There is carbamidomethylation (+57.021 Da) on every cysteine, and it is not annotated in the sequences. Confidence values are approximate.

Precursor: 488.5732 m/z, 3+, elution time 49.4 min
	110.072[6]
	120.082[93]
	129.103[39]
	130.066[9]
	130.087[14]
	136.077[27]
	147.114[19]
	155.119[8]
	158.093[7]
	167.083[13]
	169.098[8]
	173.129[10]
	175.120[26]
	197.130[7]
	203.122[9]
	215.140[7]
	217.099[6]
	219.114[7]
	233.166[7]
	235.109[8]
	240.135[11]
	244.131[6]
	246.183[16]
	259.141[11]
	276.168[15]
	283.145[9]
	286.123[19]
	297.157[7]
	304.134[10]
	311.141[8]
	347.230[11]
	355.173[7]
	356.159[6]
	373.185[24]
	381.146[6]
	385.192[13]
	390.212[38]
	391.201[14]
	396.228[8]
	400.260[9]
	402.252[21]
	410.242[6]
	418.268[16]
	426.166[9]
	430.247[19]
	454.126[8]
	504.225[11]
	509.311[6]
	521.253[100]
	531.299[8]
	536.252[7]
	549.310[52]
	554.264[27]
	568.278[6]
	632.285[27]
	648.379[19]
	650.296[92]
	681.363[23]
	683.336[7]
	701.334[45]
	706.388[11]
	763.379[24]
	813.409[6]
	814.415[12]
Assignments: 120.082 Imm-F; 136.077 Imm-Y; 158.093 y1-NH3; 175.120 y1; 244.131 b2; 259.141 y2-NH3; 276.168 y2; 283.145 int(FY-CO); 311.141 int(FY); 373.185 b3-H2O; 390.212 y3; 391.201 b3; 426.166 int(N(deam)FY); 504.225 y4-NH3; 521.253 y4; 536.252 b4-H2O; 554.264 b4; 632.285 y5-H2O; 650.296 y5; 701.334 b5; 763.379 y6; 814.415 b6
Top hit: KN(deam)FYFLEMNTR
Assignment confidence: near certain, 99%
Modifications: deamidation on N2; Molecular formula: C67H98N16O19S; Calculated monoisotopic mass: 1462.6915 Da; Error: +4.3 ppm; Source protein: Propionyl-CoA carboxylase alpha chain, mitochondrial (PCCA, P05165); Order taken from the database: K1-N2

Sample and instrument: Sampled organism(s): Homo sapiens. Peptides were generated by digestion with trypsin. Ion dissociation was performed by HCD.